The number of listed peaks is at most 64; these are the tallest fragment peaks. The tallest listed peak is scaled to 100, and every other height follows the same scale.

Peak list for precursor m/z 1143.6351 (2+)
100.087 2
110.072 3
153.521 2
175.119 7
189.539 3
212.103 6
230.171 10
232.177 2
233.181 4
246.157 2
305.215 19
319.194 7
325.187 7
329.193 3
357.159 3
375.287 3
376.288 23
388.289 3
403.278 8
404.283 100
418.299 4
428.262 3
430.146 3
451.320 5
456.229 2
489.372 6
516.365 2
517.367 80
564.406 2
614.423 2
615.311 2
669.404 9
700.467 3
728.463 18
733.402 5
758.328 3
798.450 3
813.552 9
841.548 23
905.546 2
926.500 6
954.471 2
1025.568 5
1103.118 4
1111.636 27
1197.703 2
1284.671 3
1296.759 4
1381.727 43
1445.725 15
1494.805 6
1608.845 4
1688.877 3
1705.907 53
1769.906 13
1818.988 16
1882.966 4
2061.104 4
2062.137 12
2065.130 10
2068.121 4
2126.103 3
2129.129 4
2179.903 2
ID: [TMTpro]-VLPNLPC[Carbamidomethyl]VVQEGAIVM[Oxidation]AR [99%]
Mods: a TMTpro tag on the N-terminus, carbamidomethylation on C7 and oxidation on M16
Chemical formula: C94[13C]7H173N25[15N]2O28S2
Monoisotopic mass: 2285.2560 Da
Share of listed intensity explained: 80%
Backbone bonds with an ion: 10 of 17
Precursor neutral mass: 2285.256 Da
Residues whose order the peaks leave open: P6-V8, Q10-E11, G12-M16
Assigned peaks: {"y1": 175.119, "PN internal": 212.103, "y2": 246.157, "cleaved tag": 305.215, "LPN internal": 325.187, "y3-CH4SO": 329.193, "PC[Carbamidomethyl]V internal": 357.159, "a1": 376.288, "b1": 404.283, "y4-CH4SO": 428.262, "PC[Carbamidomethyl]VV internal": 456.229, "a2": 489.372, "b2": 517.367, "b3": 614.423, "y7-CH4SO": 669.404, "a4": 700.467, "b4": 728.463, "y7": 733.402, "y8-CH4SO": 798.450, "a5": 813.552, "b5": 841.548, "y10-CH4SO": 1025.568, "p-CH4SO^2": 1111.636, "b8": 1197.703, "y12-CH4SO": 1284.671, "b9": 1296.759, "y13-CH4SO": 1381.727, "y13": 1445.725, "y14-CH4SO": 1494.805, "y15-CH4SO": 1608.845, "y16-CH4SO": 1705.907, "y16": 1769.906, "y17-CH4SO": 1818.988}

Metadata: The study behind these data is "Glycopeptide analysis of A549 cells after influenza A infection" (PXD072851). Recorded for this sample: organism: Homo sapiens; influenza A virus; strain: A549; material: cells; fraction: F13. The proteins underwent trypsin digestion. Fragmentation technique: HCD.